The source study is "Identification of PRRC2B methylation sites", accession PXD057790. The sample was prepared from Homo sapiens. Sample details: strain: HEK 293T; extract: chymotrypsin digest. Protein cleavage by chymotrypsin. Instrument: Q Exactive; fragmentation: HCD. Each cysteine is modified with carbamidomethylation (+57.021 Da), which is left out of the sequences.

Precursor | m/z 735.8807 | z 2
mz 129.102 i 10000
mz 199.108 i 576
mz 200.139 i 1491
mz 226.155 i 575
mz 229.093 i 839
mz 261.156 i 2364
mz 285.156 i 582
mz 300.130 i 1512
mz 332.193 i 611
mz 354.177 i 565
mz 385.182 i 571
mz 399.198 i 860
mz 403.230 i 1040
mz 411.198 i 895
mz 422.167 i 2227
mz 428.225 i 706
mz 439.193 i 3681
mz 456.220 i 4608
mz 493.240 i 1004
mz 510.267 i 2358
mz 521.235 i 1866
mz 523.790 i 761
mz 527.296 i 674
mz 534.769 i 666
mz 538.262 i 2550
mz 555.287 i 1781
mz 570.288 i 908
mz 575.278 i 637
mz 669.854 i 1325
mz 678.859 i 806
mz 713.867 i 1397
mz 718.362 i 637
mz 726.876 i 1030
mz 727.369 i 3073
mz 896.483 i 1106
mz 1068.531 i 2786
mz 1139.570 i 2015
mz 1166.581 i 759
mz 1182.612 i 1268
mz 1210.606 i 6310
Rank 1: TPEGERLIGDAAKN
Probability: 0.90
Modified residues: none
Chemical formula: C61H103N19O23
Calculated monoisotopic mass: 1469.7474 Da
Mass error: -0.4 ppm
Share of listed intensity explained: 37%
Bond coverage: 6 of 13
Protein's organism: Homo sapiens
Order taken from the database: T1-P2, E3-I8, G9-D10
Matched peaks:
mz 129.102 i 10000 ion n/a
mz 199.108 i 576 ion b2
mz 200.139 i 1491 ion n/a
mz 226.155 i 575 ion n/a
mz 229.093 i 839 ion n/a
mz 261.156 i 2364 ion y2
mz 285.156 i 582 ion n/a
mz 300.130 i 1512 ion n/a
mz 332.193 i 611 ion y3
mz 354.177 i 565 ion n/a
mz 385.182 i 571 ion n/a
mz 399.198 i 860 ion n/a
mz 403.230 i 1040 ion y4
mz 411.198 i 895 ion n/a
mz 422.167 i 2227 ion n/a
mz 428.225 i 706 ion n/a
mz 439.193 i 3681 ion n/a
mz 456.220 i 4608 ion n/a
mz 493.240 i 1004 ion n/a
mz 510.267 i 2358 ion n/a
mz 521.235 i 1866 ion n/a
mz 523.790 i 761 ion n/a
mz 527.296 i 674 ion n/a
mz 534.769 i 666 ion b10(2+)
mz 538.262 i 2550 ion n/a
mz 555.287 i 1781 ion n/a
mz 570.288 i 908 ion b11(2+)
mz 575.278 i 637 ion y6
mz 669.854 i 1325 ion b13(2+)
mz 678.859 i 806 ion n/a
mz 713.867 i 1397 ion n/a
mz 718.362 i 637 ion n/a
mz 726.876 i 1030 ion precursor-H2O(2+)
mz 727.369 i 3073 ion precursor-NH3(2+)
mz 896.483 i 1106 ion b8
mz 1068.531 i 2786 ion b10
mz 1139.570 i 2015 ion b11
mz 1166.581 i 759 ion n/a
mz 1182.612 i 1268 ion a12
mz 1210.606 i 6310 ion b12